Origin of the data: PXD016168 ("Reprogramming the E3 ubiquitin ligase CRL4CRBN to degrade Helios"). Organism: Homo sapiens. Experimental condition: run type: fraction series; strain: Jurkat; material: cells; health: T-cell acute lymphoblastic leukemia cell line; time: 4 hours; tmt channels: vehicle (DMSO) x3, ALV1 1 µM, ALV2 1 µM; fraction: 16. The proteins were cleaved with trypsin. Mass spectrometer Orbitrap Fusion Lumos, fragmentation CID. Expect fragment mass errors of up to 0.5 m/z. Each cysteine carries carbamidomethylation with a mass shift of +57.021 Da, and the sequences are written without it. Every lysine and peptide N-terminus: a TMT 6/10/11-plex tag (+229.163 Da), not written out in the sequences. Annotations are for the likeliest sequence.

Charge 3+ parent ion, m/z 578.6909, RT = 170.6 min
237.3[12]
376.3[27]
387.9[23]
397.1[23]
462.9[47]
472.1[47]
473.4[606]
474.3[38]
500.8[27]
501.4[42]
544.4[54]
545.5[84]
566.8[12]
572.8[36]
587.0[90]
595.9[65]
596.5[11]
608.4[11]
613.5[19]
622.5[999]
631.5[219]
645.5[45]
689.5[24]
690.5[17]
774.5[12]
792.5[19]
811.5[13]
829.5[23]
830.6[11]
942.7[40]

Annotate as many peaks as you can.
y1 +K (376.3); y2 +P (473.4); y3 +A (544.4); y4 +T (645.5); y5 +F (792.5); b6 (829.5); b7 +I (942.7); b7^2+ (472.1); b8^2+ +F (545.5); b9^2+ +T (595.9); b10^2+ +A (631.5); b7-H2O^2+ (462.9); b9-H2O^2+ (587.0); b10-H2O^2+ (622.5); prec-H2O^3+ (572.8); y2 iso1 (474.3); b6 iso1 (830.6)

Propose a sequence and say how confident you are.
1. LLQGTSIFTAPK 99%

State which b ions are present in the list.
b6, b7, b8, b9 and b10.